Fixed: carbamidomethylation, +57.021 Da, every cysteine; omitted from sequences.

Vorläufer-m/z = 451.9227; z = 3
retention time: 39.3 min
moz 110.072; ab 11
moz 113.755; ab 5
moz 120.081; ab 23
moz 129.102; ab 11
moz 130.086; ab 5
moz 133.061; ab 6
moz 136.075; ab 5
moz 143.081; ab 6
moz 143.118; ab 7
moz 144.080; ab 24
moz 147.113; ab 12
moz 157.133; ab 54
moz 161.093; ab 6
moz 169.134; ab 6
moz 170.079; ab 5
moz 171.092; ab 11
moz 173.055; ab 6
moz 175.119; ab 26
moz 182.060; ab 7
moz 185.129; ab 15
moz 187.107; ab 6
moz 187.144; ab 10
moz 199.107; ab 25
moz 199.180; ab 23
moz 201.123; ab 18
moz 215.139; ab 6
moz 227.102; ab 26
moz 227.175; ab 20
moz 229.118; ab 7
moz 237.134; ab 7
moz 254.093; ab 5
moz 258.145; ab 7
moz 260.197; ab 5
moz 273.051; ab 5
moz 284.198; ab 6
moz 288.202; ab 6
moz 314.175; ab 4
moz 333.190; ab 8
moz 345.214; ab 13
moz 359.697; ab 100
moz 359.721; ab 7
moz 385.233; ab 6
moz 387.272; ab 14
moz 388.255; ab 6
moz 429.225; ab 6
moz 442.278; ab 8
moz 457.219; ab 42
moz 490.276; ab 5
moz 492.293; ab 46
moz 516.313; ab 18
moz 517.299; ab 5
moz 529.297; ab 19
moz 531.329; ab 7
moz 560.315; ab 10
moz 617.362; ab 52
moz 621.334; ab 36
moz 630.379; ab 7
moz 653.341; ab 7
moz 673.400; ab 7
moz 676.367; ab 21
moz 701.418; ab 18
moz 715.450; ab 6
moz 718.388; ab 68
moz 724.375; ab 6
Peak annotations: 147.113 [y1 +K], 260.197 [y2 +L], 388.255 [y4 +GA], 517.299 [y5 +E], 630.379 [y6 +L], 701.418 [y7 +A], 237.134 [b2 +HV], 457.219 [b4 +GY], 653.341 [b6 +PV], 724.375 [b7 +A], 129.102 [y1-H2O], 130.086 [y1-NH3], 429.225 [a4], 110.072 [immonium H], 136.075 [immonium Y]
Best hit: HVGYPVALEGALK
Certainty: 90%
Modified residues: none
Calculated mass: 1352.7452 Da
Error: +0.8 ppm
Matched intensity: 16%
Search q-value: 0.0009
Protein: Glutamine--fructose-6-phosphate aminotransferase [isomerizing] (glmS, P9WN49)
Location: 485-497
Order not shown by the fragments: H1-V2, G3-Y4, P5-V6, G10-A11

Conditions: The study's record names Homo sapiens and Mycobacterium tuberculosis H37Rv. Conditions of this sample: material: exhaled breath condensate; extract: total protein, trypsin digest. The digesting enzyme was trypsin. Acquisition instrument: Q Exactive HF-X.